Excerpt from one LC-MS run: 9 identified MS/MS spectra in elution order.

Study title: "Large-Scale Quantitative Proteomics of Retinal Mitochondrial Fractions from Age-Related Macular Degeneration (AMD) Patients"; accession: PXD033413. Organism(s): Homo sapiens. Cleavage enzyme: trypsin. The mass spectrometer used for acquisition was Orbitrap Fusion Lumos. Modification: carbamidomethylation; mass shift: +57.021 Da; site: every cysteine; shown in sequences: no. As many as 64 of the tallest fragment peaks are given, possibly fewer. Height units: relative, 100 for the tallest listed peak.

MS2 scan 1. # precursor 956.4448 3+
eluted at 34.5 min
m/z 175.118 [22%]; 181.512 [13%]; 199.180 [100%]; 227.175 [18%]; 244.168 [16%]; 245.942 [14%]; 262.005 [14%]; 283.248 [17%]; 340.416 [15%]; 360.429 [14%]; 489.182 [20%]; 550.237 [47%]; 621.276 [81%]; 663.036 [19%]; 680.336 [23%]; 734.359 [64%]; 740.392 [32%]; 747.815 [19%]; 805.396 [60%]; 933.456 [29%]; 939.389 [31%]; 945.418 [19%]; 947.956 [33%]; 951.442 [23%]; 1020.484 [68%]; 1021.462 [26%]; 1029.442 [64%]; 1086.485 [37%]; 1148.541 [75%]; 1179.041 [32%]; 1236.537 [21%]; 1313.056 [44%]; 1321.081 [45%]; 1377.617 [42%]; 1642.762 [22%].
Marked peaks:
m/z 175.12: y(1) +R
m/z 550.24: y(4) +SCQ
m/z 621.28: y(5) +A
m/z 734.36: y(6) +L
m/z 805.40: y(7) +A
m/z 933.46: y(8) +Q
m/z 1020.48: y(9) +S
m/z 1148.54: y(11) +GA
m/z 1377.62: y(13) +ND
m/z 1029.44: y(18)^2
m/z 1321.08: y(24)^2
m/z 227.18: b(2) +II
m/z 680.34: b(7)-NH3
m/z 199.18: a(2)
Match: IIGNNGQIHYDHQNDGASQALASCQR
ID confidence: 0.90
Molecular formula: C117H183N41O42S
Error: -1.4 ppm
Cleavages seen: 11 of 25

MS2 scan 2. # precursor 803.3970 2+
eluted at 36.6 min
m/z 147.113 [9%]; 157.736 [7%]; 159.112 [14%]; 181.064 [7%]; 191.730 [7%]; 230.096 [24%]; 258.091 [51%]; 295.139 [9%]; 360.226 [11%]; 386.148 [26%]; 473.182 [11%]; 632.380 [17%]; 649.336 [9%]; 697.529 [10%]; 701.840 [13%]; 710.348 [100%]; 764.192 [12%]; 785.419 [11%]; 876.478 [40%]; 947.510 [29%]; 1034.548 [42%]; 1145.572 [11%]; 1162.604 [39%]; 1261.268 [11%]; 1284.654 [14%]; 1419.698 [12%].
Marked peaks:
m/z 147.11: y(1) +K
m/z 360.23: y(4) +GGV
m/z 876.48: y(10)
m/z 947.51: y(11) +A
m/z 1034.55: y(12) +S
m/z 1162.60: y(13) +Q
m/z 1419.70: y(15) +PC
m/z 710.35: y(15)^2
m/z 1145.57: y(13)-NH3
m/z 701.84: y(15)-NH3^2
m/z 159.11: a(2)
m/z 230.10: internal-PC-CO
m/z 258.09: internal-PC
m/z 386.15: internal-PCQ
m/z 473.18: internal-PCQS
Match: SVPCQSASSASALGGVK
ID confidence: 0.90
Molecular formula: C65H112N20O25S
Error: -2.1 ppm
Cleavages seen: 7 of 16

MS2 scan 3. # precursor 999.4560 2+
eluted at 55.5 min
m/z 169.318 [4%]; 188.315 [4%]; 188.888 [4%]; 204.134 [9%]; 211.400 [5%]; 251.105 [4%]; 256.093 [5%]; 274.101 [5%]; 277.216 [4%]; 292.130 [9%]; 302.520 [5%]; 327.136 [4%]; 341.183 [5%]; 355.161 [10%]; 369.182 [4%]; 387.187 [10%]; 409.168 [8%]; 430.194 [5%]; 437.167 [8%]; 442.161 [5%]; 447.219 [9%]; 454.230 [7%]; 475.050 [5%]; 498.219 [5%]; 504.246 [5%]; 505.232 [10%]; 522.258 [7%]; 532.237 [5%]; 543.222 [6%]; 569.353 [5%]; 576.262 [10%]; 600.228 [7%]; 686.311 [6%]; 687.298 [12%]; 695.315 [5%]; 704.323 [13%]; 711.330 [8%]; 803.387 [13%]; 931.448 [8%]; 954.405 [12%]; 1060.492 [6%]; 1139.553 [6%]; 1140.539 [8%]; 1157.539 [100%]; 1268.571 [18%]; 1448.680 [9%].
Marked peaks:
m/z 204.13: y(2) +GK
m/z 447.22: y(4) +QN(+0.98)
m/z 576.26: y(5) +E
m/z 704.32: y(6) +Q
m/z 803.39: y(7) +V
m/z 931.45: y(8) +Q
m/z 1060.49: y(9) +E
m/z 1157.54: y(10) +P
m/z 387.19: b(4)
m/z 430.19: y(4)-NH3
m/z 686.31: y(6)-H2O
m/z 687.30: y(6)-NH3
m/z 1268.57: y(11)-NH3
m/z 532.24: b(5)-H2O
m/z 256.09: internal-GTD-H2O
m/z 274.10: internal-GTD
m/z 292.13: internal-YQ
m/z 327.14: internal-YY
m/z 355.16: internal-QPE
m/z 437.17: internal-GTDY
m/z 442.16: internal-DYY
m/z 454.23: internal-PEQV
m/z 711.33: internal-PEQVQE
Match: IGTDYYQPEQVQEQN(+0.98)GK
ID confidence: 0.95
Molecular formula: C86H128N22O33
Error: -2.0 ppm
Cleavages seen: 9 of 16

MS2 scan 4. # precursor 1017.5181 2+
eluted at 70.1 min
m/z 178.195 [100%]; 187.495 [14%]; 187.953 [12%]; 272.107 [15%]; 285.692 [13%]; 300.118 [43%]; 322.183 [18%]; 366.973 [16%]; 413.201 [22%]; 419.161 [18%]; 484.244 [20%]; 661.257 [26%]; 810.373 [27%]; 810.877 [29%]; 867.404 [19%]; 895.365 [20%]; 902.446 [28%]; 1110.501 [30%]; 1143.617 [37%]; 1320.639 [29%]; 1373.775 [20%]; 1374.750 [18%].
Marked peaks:
m/z 1373.78: y(13)
m/z 419.16: b(4)
m/z 661.26: b(6) +NQ
m/z 895.37: b(8) +PH
m/z 1110.50: b(10) +SK
m/z 1320.64: b(12) +PL
m/z 810.37: b(15)^2 +PSD
m/z 902.45: b(17)^2 +IA
m/z 272.11: b(3)-H2O
m/z 300.12: internal-PSD
m/z 413.20: internal-LPSD
m/z 484.24: internal-PSDIA
m/z 810.88: b(15)^2 iso1
Match: ASMENQPHSKPLPSDIAVI
ID confidence: 0.90
Molecular formula: C88H144N24O29S
Error: -1.7 ppm
Cleavages seen: 7 of 18

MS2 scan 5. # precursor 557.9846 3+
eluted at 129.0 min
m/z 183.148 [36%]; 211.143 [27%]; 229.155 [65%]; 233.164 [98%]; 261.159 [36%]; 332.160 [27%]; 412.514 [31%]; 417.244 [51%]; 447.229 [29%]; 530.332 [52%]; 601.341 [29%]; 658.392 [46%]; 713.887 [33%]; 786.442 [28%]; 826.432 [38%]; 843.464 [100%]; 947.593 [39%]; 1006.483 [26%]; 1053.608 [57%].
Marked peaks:
m/z 417.24: y(3) +LER
m/z 530.33: y(4) +L
m/z 658.39: y(5) +Q
m/z 786.44: y(6) +Q
m/z 843.46: y(7) +G
m/z 1053.61: y(9) +PL
m/z 261.16: b(2) +FL
m/z 826.43: y(7)-NH3
m/z 601.34: b(6)-H2O
m/z 233.16: a(2)
m/z 183.15: internal-PL-CO
m/z 211.14: internal-PL
Match: FLSALSPLGQQLLER
ID confidence: 0.99
Molecular formula: C76H126N20O22
Error: -2.1 ppm
Cleavages seen: 7 of 14

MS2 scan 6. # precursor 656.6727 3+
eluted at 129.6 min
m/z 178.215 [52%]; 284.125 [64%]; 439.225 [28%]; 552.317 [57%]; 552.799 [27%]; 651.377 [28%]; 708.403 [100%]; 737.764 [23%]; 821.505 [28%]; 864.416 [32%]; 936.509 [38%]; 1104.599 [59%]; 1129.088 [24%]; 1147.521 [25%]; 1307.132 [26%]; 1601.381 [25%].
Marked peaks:
m/z 439.23: y(3) +YTR
m/z 552.32: y(4) +I
m/z 651.38: y(5) +V
m/z 708.40: y(6) +G
m/z 936.51: y(8) +DL
m/z 1104.60: y(10) +PA
m/z 552.80: y(10)^2
m/z 864.42: b(9)
m/z 1147.52: b(12) +PAD
m/z 284.13: internal-PAD
Match: IGSSGFDSIPADLGVIYTR
ID confidence: 0.90
Molecular formula: C88H138N22O29
Error: -1.9 ppm
Cleavages seen: 7 of 18

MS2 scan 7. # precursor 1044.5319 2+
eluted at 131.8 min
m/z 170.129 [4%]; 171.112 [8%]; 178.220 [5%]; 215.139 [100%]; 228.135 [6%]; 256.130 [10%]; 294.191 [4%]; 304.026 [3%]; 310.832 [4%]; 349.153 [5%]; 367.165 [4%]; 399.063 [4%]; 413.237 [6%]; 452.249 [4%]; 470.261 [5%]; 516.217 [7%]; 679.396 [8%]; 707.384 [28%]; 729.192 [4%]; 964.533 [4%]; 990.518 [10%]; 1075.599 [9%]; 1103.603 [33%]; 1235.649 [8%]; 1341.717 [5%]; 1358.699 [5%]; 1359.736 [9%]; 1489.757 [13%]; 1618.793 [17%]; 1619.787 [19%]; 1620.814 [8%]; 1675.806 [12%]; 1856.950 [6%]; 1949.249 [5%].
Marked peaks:
m/z 215.14: y(2) +PV
m/z 413.24: y(4) +PT
m/z 470.26: y(5) +G
m/z 707.38: b(7)
m/z 990.52: b(9) +PW
m/z 1103.60: b(10) +L
m/z 1358.70: b(13) +PSA
m/z 1489.76: b(14) +M
m/z 1618.79: b(15) +E
m/z 1675.81: b(16) +G
m/z 452.25: y(5)-H2O
m/z 1341.72: b(13)-NH3
m/z 1075.60: a(10)
m/z 171.11: internal-LG
m/z 256.13: internal-PSA
m/z 1619.79: b(15) iso1
Match: SAQLGLHPWLPSAMEGPTPV
ID confidence: 0.90
Molecular formula: C95H146N24O27S
Error: -0.8 ppm
Cleavages seen: 8 of 19

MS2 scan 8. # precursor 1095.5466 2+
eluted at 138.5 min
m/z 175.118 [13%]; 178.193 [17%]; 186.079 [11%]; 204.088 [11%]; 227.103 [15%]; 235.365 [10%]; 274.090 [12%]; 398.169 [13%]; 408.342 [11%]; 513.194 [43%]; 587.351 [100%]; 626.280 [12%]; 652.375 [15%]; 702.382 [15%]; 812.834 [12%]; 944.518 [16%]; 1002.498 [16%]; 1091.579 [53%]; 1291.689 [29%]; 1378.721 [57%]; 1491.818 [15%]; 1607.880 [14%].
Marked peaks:
m/z 175.12: y(1) +R
m/z 587.35: y(5)
m/z 702.38: y(6) +D
m/z 944.52: y(8) +EL
m/z 1091.58: y(9) +F
m/z 1291.69: y(11) +SI
m/z 1378.72: y(12) +S
m/z 1491.82: y(13) +I
m/z 1002.50: y(18)^2
m/z 227.10: internal-PE
m/z 398.17: internal-PEGN
m/z 513.19: internal-PEGND
m/z 626.28: internal-PEGNDI
Match: SVPEGNDISSIFELDPTTLR
ID confidence: 0.90
Molecular formula: C95H152N24O35
Error: -3.0 ppm
Cleavages seen: 9 of 19

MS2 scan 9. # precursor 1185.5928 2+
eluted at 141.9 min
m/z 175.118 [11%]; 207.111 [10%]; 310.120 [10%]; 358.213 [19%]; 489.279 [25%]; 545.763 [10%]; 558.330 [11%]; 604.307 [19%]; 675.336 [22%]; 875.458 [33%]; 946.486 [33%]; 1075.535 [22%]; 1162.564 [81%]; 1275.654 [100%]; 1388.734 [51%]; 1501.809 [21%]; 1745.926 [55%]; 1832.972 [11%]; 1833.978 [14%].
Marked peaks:
m/z 175.12: y(1) +R
m/z 489.28: y(4) +LNS
m/z 604.31: y(5) +D
m/z 675.34: y(6) +A
m/z 875.46: y(8) +SL
m/z 946.49: y(9) +A
m/z 1075.54: y(10) +E
m/z 1162.56: y(11) +S
m/z 1275.65: y(12) +L
m/z 1388.73: y(13) +I
m/z 1501.81: y(14) +L
m/z 1745.93: y(16) +PF
m/z 1832.97: y(17) +S
m/z 207.11: a(2)
m/z 358.21: internal-PFL
m/z 1833.98: y(17) iso1
Match: AYSDTSPFLILSEASLADLNSR
ID confidence: 0.99
Molecular formula: C104H164N26O37
Error: -1.7 ppm
Cleavages seen: 13 of 21